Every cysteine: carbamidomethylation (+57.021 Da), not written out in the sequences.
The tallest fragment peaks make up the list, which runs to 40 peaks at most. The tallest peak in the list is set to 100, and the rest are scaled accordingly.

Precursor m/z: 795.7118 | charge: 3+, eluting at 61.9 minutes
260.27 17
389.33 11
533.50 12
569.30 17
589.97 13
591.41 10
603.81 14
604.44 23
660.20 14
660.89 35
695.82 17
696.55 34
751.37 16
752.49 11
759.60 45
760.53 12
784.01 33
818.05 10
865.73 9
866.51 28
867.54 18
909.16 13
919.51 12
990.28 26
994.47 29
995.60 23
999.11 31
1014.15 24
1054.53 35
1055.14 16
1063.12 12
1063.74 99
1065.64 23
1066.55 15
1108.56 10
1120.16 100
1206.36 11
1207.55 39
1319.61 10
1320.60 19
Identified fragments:
260.27	y2
389.33	y3
533.50	y9²⁺
569.30	b5
589.97	y10²⁺
591.41	y5
604.44	b10²⁺
660.89	b11²⁺
696.55	b12²⁺
751.37	y6
818.05	b14²⁺
865.73	y14²⁺
866.51	y7
867.54	y7 13C
909.16	y15²⁺
994.47	y8
995.60	y8 13C
999.11	b17²⁺
1014.15	y17²⁺
1054.53	b18-H2O²⁺
1063.74	b18²⁺
1065.64	y9
1066.55	y9 13C
1108.56	b9
1120.16	b19²⁺
1207.55	b10
1320.60	b11
Suggested sequence: INMPLSCYQ[+0.9840]VLAQDCTTELK
Confidence: fairly confident, 90%
Could also be: INMPLSCYQVLAQ[+0.9840]DCTTELK (doubtful, 5%)
Calculated mass: 2384.1062 Da | Matched intensity: 75% | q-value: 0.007 | Observed mass: 2384.114 Da | Order taken from the database: I1-M3, P4-L5, C7-Q9

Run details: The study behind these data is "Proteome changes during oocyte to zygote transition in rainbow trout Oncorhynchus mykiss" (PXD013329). The sample was prepared from Oncorhynchus mykiss. The sample: material: egg; extract: 1% SDS lysate, in-gel trypsin digest. Peptides were generated by digestion with trypsin. The mass spectrometer used was LTQ Orbitrap Elite, with CID as the fragmentation method. Fragments were measured at unit resolution, so match them within 0.5 m/z.